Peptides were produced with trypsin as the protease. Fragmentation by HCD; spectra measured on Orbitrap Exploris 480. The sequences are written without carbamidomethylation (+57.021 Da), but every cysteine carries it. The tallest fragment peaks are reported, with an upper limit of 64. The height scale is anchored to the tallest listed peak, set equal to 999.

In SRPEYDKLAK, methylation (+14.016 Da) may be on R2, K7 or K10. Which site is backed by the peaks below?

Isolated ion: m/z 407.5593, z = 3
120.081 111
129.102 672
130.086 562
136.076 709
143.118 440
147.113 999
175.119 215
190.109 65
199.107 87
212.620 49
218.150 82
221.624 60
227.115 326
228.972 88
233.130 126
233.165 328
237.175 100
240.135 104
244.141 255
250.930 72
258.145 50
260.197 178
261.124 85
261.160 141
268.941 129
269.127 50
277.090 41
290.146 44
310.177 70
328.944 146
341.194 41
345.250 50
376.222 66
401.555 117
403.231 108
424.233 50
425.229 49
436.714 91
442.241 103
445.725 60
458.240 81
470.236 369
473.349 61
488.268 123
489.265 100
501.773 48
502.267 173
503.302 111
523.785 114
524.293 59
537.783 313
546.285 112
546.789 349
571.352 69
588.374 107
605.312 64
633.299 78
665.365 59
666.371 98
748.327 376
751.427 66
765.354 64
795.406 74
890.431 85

A fit to y1 at 147.113, b8^2 at 502.267 and b9^2 at 537.783 is obtained with K7 and not with K10. The ion evidence from b2 at 244.141, b4 at 470.236 and b6 at 748.327 matches a modified K7 and not a modification on R2. The peptide is SRPEYDK[Methyl]LAK; the site is K7.

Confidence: strong
Peak labels: y1-H2O 129.102; y1-NH3 130.086; immonium Y 136.076; y1 147.113; y2 218.150; b2-NH3 227.115; y4^2 237.175; b2 244.141; internal DK[Methyl] 258.145; b3 341.194; y6^2 376.222; parent-H2O^3 401.555; b7-H2O^2 436.714; a4 442.241; b7^2 445.725; b4 470.236; y4 473.349; y8^2 489.265; b8^2 502.267; b9^2 537.783; y5-NH3 571.352; y5 588.374; b5 633.299; b6 748.327; y6 751.427; b7 890.431